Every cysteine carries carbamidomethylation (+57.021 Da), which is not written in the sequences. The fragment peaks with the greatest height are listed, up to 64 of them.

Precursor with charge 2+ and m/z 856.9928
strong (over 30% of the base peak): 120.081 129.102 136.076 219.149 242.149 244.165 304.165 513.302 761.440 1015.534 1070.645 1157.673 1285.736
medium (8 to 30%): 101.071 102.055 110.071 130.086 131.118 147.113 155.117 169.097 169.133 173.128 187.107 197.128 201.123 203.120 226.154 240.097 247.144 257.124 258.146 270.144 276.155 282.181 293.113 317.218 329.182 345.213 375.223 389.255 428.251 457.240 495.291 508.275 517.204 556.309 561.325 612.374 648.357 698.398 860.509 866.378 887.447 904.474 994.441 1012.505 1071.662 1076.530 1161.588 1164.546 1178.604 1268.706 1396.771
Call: VSLQQSPLVLSSVVEK
Posterior probability: 99%
Runners-up: n/a
Share of listed intensity explained: 45% | Backbone bonds with an ion: 11 of 15 | Protein match: Protein piccolo (PCLO, Q9Y6V0) | Protein positions: 4631-4646 | Protein's organism: Homo sapiens | Order not fixed by the main ion series: V1-S2, L3-Q4, P7-L8, S12-V13
Interpreted peaks: imm. Q = 101.071 | imm. E = 102.055 | y1-18 = 129.102 | y1-17 = 130.086 | y1 = 147.113 | b2-18 = 169.097 | b2 = 187.107 | y2-18 = 258.146 | y2 = 276.155 | b3-18 = 282.181 | internal-SLQ = 329.182 | y3 = 375.223 | b4 = 428.251 | internal-SLQQ = 457.240 | b5 = 556.309 | y5 = 561.325 | y6 = 648.357 | y13-18^2 = 698.398 | y7 = 761.440 | y8 = 860.509 | y10 = 1070.645 | y11 = 1157.673 | y12-17 = 1268.706 | y12 = 1285.736 | y13-17 = 1396.771
Probably co-isolated: VFGLQGVSRGMYDGPVYEVPATPK, 3+, precursor 856.44. Ions: y2 = 244.165 | b2 = 247.144 | b3 = 304.165 | y3 = 345.213 | y5 = 513.302 | y6 = 612.374 | y8 = 904.474

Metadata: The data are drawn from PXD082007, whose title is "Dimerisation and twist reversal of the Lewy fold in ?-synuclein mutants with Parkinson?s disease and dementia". The sample is from Homo sapiens. Sample details: material: brain; extract: sarkosyl-insoluble fraction; method: label-free LC-MS/MS, Q Exactive Plus. Digestion of the proteins employed trypsin. Fragmentation was done with HCD.